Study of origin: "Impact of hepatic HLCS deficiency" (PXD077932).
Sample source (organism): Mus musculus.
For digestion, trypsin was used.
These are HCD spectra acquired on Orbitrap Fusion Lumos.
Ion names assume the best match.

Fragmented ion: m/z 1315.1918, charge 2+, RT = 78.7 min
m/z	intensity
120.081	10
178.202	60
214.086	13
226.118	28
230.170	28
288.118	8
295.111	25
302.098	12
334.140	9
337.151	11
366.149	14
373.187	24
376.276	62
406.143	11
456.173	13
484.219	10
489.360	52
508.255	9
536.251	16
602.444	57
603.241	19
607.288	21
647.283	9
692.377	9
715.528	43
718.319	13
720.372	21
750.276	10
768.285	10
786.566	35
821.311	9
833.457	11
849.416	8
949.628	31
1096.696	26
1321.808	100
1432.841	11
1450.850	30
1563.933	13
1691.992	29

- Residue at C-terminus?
  Lysine (K)

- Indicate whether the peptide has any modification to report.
  Yes, namely oxidation on M7 and a TMT 6/10/11-plex tag on K22.

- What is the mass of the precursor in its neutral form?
  2628.369 Da, from (m/z − 1.00728) × 2.

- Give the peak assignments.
  120.081 immonium F; 226.118 int(PQ); 230.170 tag ion; 288.118 b3; 295.111 int(FM(ox)); 302.098 int(DGE); 334.140 int(GEF); 366.149 int(FM(ox)A); 373.187 int(PQF); 376.276 y1; 456.173 b5-18; 489.360 y2; 536.251 int(PQFY); 602.444 y3; 603.241 b6-18; 607.288 int(PQFYA); 715.528 y4; 720.372 int(PQFYAL); 750.276 b7-18; 768.285 b7; 786.566 y5; 821.311 b8-18; 949.628 y6; 1096.696 y7; 1321.808 y9; 1432.841 y10-18; 1450.850 y10; 1563.933 y11; 1691.992 y13

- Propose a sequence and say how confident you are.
  TADGEFM(ox)AVGAIEPQFYALLLK(tmt)
ID confidence: 99%

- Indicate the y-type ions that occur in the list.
  y1, y2, y3, y4, y5, y6, y7, y9, y10, y11 and y13.

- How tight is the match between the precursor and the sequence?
  The computed m/z is 1315.1929; the error is therefore -0.8 ppm.

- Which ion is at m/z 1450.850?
  The signal at m/z 1450.850 is annotated y10: the last 10 residues (EPQFYALLLK), charge 1+.

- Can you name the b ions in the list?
  b3 and b7.